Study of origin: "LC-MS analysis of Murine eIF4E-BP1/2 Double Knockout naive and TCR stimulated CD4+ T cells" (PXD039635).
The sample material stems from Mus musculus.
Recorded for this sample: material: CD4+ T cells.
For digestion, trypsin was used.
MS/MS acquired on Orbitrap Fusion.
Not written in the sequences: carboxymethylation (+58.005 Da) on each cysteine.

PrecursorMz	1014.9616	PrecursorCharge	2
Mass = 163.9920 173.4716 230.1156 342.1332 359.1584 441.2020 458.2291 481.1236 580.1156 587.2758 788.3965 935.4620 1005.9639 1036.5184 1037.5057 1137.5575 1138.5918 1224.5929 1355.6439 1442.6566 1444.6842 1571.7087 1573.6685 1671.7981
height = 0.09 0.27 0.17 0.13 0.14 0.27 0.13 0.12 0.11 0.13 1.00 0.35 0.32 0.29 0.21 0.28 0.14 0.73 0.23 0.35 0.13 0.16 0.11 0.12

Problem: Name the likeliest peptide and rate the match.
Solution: QTEVESMSTTFPNSSEVR
How sure: secure, 99%
Other possibilities: none

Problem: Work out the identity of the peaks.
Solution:
230.12	b2
342.13	b3-17
359.16	b3
441.20	b4-17
458.23	b4
587.28	b5
788.40	y7
935.46	y8
1005.96	p-18^2+
1036.52	y9
1137.56	y10
1224.59	y11
1355.64	y12
1442.66	y13
1571.71	y14

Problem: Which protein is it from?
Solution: Pro-interleukin-16 (Il16, O54824), residues 893 to 910.

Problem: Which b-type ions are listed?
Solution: b2, b3, b4 and b5.

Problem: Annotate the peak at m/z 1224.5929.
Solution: mz=1224.5929; ion=y11; description=the last 11 residues (STTFPNSSEVR), charge 1+